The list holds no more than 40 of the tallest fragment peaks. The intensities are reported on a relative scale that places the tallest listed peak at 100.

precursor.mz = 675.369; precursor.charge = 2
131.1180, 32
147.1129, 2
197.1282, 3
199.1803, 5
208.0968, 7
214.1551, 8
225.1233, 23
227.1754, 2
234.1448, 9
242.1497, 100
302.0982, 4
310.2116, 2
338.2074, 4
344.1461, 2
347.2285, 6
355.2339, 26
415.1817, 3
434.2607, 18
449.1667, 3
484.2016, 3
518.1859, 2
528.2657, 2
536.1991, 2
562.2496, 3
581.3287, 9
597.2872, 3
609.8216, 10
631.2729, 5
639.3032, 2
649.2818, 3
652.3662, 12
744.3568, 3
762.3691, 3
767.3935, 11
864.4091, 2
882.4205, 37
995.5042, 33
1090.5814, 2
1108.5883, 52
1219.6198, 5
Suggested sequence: LQLIDDAFSLSK (99%)
Mods: none
Molecular formula: C61H100N14O20
Explained intensity: 84%
Bond coverage: 10 of 11
Residues whose order the peaks leave open: L1-Q2
Marked peaks: 147.11: y1, 199.18: internal LI-CO, 214.16: a2, 225.12: b2-NH3, 227.18: internal LI, 234.14: y2, 242.15: b2, 302.10: internal DDA, 338.21: b3-NH3, 344.15: internal IDD, 347.23: y3, 355.23: b3, 415.18: internal IDDA, 434.26: y4, 449.17: internal DDAF, 581.33: y5, 609.82: y11-H2O(2+), 652.37: y6, 767.39: y7, 864.41: y8-H2O, 882.42: y8, 995.50: y9, 1090.58: y10-H2O, 1108.59: y10, 1219.62: y11-NH3

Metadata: Sample conditions: run type: standard. Precursor fragmentation: HCD. Origin: chemical peptide synthesis.